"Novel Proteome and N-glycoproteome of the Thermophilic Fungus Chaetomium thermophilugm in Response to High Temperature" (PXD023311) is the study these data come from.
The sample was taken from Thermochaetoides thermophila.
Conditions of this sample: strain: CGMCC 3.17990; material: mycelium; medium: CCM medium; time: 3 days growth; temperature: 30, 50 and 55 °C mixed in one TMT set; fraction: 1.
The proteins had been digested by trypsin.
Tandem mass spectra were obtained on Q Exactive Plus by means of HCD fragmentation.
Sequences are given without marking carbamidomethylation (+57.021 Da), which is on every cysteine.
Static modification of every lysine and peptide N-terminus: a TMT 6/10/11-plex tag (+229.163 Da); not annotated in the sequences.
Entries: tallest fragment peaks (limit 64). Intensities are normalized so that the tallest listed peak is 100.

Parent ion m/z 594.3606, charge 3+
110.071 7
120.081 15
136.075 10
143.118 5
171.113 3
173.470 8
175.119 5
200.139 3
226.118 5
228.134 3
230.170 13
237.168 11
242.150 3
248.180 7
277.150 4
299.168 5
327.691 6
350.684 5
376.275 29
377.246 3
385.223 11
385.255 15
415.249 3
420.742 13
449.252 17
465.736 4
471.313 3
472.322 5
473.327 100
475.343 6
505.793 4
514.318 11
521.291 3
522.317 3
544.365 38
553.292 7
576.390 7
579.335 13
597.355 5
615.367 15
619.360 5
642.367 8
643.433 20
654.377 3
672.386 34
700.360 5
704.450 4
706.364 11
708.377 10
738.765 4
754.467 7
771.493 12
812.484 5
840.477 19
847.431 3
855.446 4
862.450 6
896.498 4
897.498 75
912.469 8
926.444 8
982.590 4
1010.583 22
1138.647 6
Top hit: ANVTGPAGIQVAPK
Posterior probability: 99%
Other possibilities: nothing close
PTMs: only the fixed ones; Molecular formula: C74[13C]8H139N19[15N]2O22; Calculated monoisotopic mass: 1780.0613 Da; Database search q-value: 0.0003; Protein match: ARF GTPase activator-like protein (CTHT_0044160, G0S912); Protein positions: 200-213; Protein's organism: Chaetomium thermophilum
Peak labels:
376.275,y1
473.327,y2
237.168,y2++
544.365,y3
643.433,y4
771.493,y5
415.249,b2
514.318,b3
615.367,b4
672.386,b5
840.477,b7
897.498,b8
1010.583,b9
1138.647,b10
754.467,y5-NH3
597.355,b4-H2O
654.377,b5-H2O
812.484,a7
982.590,a9
143.118,GI-CO internal
171.113,GI internal
200.139,QV-CO internal
226.118,GPA internal
228.134,QV internal
242.150,IQ internal
299.168,GIQ internal
230.170,intact tag
Probable co-eluting peptide: IM[Oxidation]TDYGFEGHPLR (3+, m/z 594.30): y1 175.119, y3 385.255, y4 522.317, y5 579.335, b4 706.364, y6 708.377, y7 855.446, y8 912.469, b6 926.444